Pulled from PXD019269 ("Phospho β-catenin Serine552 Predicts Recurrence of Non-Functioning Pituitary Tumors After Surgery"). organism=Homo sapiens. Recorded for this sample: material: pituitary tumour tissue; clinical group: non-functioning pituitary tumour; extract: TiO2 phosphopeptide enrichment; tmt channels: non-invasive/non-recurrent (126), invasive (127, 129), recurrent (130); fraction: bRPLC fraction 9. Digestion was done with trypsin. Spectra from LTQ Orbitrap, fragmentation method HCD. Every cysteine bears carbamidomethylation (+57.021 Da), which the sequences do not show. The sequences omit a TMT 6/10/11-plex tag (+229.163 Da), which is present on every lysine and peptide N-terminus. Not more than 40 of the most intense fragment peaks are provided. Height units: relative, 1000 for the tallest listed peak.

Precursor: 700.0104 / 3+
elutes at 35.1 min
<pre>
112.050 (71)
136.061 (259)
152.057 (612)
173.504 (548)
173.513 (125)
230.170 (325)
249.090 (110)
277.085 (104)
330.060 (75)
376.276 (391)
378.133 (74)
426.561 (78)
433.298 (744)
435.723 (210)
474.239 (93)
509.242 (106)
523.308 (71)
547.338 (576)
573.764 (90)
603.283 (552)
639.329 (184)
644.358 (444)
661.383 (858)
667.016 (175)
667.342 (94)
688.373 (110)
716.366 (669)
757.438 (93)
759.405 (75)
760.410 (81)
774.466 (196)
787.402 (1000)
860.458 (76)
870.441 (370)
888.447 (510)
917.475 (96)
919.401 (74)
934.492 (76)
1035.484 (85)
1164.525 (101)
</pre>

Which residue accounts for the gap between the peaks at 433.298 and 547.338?
Gap 114.040: asparagine (N), residue mass 114.043.

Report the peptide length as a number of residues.
14 amino acid residues.

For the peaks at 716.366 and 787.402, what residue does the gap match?
Spacing 71.036 -> alanine (A), residue mass 71.037.

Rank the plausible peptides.
  EDEIATM[Oxidation]ECINNGK: 99%

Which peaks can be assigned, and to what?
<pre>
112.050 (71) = ?
136.061 (259) = ?
152.057 (612) = ?
173.504 (548) = ?
173.513 (125) = ?
230.170 (325) = cleaved tag
249.090 (110) = int. TM[Oxidation]
277.085 (104) = int. M[Oxidation]E
330.060 (75) = ?
376.276 (391) = y1
378.133 (74) = int. TM[Oxidation]E
426.561 (78) = ?
433.298 (744) = y2
435.723 (210) = ?
474.239 (93) = b2
509.242 (106) = ?
523.308 (71) = ?
547.338 (576) = y3
573.764 (90) = ?
603.283 (552) = b3
639.329 (184) = ?
644.358 (444) = y4-17
661.383 (858) = y4
667.016 (175) = ?
667.342 (94) = ?
688.373 (110) = a4
716.366 (669) = b4
757.438 (93) = y5-17
759.405 (75) = a5
760.410 (81) = ?
774.466 (196) = y5
787.402 (1000) = b5
860.458 (76) = a6
870.441 (370) = b6-18
888.447 (510) = b6
917.475 (96) = y6-17
919.401 (74) = ?
934.492 (76) = y6
1035.484 (85) = b7
1164.525 (101) = b8
</pre>

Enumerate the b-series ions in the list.
b2, b3, b4, b5, b6, b7 and b8.